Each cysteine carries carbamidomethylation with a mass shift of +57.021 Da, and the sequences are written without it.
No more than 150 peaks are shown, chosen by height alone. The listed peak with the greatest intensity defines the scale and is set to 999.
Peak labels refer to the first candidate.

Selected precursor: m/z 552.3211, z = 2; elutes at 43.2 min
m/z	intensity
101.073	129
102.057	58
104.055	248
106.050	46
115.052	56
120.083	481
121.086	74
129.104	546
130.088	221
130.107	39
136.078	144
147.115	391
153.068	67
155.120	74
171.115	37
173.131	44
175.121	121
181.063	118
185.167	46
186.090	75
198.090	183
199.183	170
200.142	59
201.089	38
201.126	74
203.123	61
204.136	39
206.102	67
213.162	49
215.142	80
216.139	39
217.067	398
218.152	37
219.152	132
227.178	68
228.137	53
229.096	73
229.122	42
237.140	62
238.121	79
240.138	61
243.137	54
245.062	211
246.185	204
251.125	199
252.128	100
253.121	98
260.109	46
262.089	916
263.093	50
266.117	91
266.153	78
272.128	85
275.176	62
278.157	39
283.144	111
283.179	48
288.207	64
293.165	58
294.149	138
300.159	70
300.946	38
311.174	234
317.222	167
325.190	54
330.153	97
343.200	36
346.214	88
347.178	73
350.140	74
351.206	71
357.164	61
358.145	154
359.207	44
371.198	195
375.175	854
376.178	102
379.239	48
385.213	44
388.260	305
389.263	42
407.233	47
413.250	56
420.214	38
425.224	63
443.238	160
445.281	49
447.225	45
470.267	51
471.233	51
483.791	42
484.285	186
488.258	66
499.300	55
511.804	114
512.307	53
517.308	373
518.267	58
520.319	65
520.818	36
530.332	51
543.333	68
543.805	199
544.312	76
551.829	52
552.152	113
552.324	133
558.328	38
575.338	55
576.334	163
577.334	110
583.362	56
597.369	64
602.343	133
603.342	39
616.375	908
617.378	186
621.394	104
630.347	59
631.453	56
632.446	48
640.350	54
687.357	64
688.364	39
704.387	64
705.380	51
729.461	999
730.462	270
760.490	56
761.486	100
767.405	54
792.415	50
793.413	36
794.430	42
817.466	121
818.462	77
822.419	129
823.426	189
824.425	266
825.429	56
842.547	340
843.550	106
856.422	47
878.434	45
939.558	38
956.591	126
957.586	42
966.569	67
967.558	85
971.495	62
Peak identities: 147.115 y1 +K, 246.185 y2 +V, 317.222 y3 +A, 388.260 y4 +A, 517.308 y5 +E, 616.375 y6 +V, 729.461 y7 +L, 842.547 y8 +L, 956.591 y9 +N, 262.089 b2 +M(ox)N, 375.175 b3 +L, 488.258 b4 +L, 129.104 y1-H2O, 130.088 y1-NH3, 939.558 y9-NH3, 198.090 b2-CH4SO, 245.062 b2-NH3, 311.174 b3-CH4SO, 357.164 b3-H2O, 358.145 b3-NH3, 471.233 b4-NH3, 347.178 a3, 520.319 prec-CH4SO(2+), 543.805 prec-NH3(2+), 171.115 internal-AV, 185.167 internal-LV-CO, 199.183 internal-LL-CO, 200.142 internal-NL-CO, 201.089 internal-EA, 201.126 internal-VE-CO, 213.162 internal-LV, 227.178 internal-LL, 228.137 internal-NL, 229.122 internal-VE, 272.128 internal-EAA, 300.159 internal-VEA, 371.198 internal-VEAA, 102.057 imm E, 104.055 imm M, 130.107 y1-H2O iso1, 263.093 b2 iso1, 376.178 b3 iso1, 389.263 y4 iso1, 520.818 prec-CH4SO(2+) iso1, 544.312 prec-NH3(2+) iso1, 617.378 y6 iso1, 730.462 y7 iso1, 843.550 y8 iso1
Match: M(ox)NLLVEAAVK
Confidence: 0.90
Lower-ranked matches: none
Precursor mass error: +19.9 ppm | Intensity explained: 54% | Bond coverage: 9 of 9 | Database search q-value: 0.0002 | From protein: Foldase protein PrsA (prsA, A0AAW8RA13) | Location: 108-117 | Protein's organism: Carnobacterium divergens | Observed mass: 1102.628 Da | Order taken from the database: none

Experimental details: Sample details: material: bacterial cells; medium: meat simulation medium; time: exponential growth phase. Enzyme: trypsin. Data were collected with HCD fragmentation on Q Exactive HF-X.